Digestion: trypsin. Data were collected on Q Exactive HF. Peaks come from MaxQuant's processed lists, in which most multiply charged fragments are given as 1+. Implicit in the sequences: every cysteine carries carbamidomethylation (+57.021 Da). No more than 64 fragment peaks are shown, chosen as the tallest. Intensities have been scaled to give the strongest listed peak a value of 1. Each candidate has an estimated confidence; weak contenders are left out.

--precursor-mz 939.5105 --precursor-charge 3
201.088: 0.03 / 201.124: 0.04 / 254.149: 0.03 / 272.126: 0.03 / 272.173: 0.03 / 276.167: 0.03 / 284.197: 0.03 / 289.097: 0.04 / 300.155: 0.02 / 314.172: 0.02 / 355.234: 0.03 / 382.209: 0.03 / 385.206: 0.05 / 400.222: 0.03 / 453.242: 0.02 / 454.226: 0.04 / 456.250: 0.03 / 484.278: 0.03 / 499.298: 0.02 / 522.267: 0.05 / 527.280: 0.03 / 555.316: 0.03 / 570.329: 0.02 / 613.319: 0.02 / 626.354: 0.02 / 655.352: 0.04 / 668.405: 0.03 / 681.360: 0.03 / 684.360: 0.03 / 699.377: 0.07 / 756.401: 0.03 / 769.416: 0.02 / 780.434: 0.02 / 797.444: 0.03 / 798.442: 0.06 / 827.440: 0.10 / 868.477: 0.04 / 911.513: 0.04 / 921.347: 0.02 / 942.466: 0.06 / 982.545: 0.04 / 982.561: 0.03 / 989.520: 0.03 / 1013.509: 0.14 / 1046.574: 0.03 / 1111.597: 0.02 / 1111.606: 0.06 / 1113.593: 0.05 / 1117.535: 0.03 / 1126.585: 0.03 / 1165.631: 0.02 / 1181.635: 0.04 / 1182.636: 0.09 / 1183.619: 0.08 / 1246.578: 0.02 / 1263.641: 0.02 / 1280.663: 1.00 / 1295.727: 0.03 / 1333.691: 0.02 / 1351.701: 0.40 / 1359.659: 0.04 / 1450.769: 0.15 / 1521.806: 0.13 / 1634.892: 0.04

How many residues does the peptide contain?
The peptide has 29 residues.

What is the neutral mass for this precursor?
2815.510 Da, which is the difference m/z − 1.00728 multiplied by 3.

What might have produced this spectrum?
VTAGGLAEVLAEALAVAPGLADATHLETR, very high, 99%

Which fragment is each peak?
1280.663  y12
1351.701  y13
1450.769  y14
1013.509  y9
1521.806  y15
827.440  y7
1182.636  b13
1183.619  y11
699.377  b8
942.466  y8
798.442  b9
385.206  int(LAEA)
1634.892  y16
911.513  b10
655.352  y5
201.124  b2
1126.585  y10
355.234  int(ALAV)
756.401  y6
201.088  int(AE)
276.167  y2
254.149  b3-H2O
982.561  b11
681.360  b8-H2O
1295.727  b14
272.126  int(AEA)
284.197  int(VLA)
570.329  b7
1111.597  b12
780.434  b9-H2O
314.172  int(LAE)
1333.691  y13-H2O
1263.641  y12-NH3
300.155  int(AEV)

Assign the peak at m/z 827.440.
The signal at m/z 827.440 corresponds to y7, namely the last 7 residues (ATHLETR), charge 1+.

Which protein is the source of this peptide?
Hydrogen cyanide synthase subunit HcnC (hcnC1, A0ABY3YVF1), residues 276 to 304.

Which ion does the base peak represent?
At m/z 1280.663 the ion is y12, which denotes the last 12 residues (PGLADATHLETR), charge 1+.

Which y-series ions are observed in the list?
y2, y5, y6, y7, y8, y9, y10, y11, y12, y13, y14, y15 and y16.